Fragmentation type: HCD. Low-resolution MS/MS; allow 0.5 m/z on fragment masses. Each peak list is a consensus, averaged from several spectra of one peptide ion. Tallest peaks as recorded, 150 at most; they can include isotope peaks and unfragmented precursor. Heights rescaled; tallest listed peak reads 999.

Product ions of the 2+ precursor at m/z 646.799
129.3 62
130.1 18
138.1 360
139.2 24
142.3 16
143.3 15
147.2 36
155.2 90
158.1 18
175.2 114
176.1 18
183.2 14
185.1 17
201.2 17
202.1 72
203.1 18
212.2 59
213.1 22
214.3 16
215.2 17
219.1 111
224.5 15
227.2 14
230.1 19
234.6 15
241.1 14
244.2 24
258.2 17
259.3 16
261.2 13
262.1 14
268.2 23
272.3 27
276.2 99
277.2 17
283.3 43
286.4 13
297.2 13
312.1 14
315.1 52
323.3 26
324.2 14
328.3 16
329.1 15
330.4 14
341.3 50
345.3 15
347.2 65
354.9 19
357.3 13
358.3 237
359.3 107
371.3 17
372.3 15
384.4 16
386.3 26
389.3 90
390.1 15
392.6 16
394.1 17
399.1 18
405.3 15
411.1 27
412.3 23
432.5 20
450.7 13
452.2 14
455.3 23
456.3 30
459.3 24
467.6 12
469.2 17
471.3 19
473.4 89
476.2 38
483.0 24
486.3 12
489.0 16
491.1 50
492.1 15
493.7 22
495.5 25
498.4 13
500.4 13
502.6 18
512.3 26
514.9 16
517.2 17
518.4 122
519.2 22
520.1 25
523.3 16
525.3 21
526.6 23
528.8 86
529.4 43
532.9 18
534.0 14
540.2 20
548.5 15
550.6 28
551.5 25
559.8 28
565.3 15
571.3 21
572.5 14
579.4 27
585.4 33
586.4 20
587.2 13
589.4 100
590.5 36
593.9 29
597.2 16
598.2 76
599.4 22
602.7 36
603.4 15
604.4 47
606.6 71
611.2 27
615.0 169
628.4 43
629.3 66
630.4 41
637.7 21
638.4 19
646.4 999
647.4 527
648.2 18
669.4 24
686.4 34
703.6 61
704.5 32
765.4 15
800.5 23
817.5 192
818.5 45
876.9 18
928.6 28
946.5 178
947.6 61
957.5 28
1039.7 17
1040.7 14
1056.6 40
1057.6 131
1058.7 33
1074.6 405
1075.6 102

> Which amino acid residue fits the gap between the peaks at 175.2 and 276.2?
The separation is 101.0, consistent with threonine (T) at residue mass 101.0.

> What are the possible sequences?
AM(+15.99)QENNAELTR
Match confidence: 99%

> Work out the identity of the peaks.
m/z 175.2: y1
m/z 201.2: b2-H2O
m/z 202.1: b2-NH3
m/z 219.1: b2
m/z 258.2: y2-H2O
m/z 276.2: y2
m/z 347.2: b3
m/z 371.3: y3-H2O
m/z 389.3: y3
m/z 390.1: y3 13C
m/z 476.2: b4
m/z 518.4: y4
m/z 519.2: y4 13C
m/z 589.4: y5
m/z 590.5: y5 13C
m/z 800.5: y7-NH3
m/z 817.5: y7
m/z 818.5: y7 13C
m/z 946.5: y8
m/z 947.6: y8 13C
m/z 1056.6: y9-H2O
m/z 1074.6: y9
m/z 1075.6: y9 13C